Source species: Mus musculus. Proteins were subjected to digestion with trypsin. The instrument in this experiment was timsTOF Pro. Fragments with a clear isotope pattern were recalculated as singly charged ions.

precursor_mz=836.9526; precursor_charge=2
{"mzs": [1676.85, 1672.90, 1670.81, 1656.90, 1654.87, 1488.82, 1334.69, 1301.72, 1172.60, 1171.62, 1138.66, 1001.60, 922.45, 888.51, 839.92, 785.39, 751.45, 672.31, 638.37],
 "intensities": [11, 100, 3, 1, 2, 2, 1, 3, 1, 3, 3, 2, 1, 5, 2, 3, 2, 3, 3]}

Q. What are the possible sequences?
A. GQSVYHIHLHVLGGR
Probability correct: 0.99

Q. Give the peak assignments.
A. 638.37 [y6+], 672.31 [b6+], 751.45 [y7+], 785.39 [b7+], 888.51 [y8+], 922.45 [b8+], 1001.60 [y9+], 1138.66 [y10+], 1172.60 [b10+], 1301.72 [y11+], 1672.90 [p+]

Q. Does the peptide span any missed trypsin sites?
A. Count: 0.

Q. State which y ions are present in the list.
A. y6, y7, y8, y9, y10 and y11.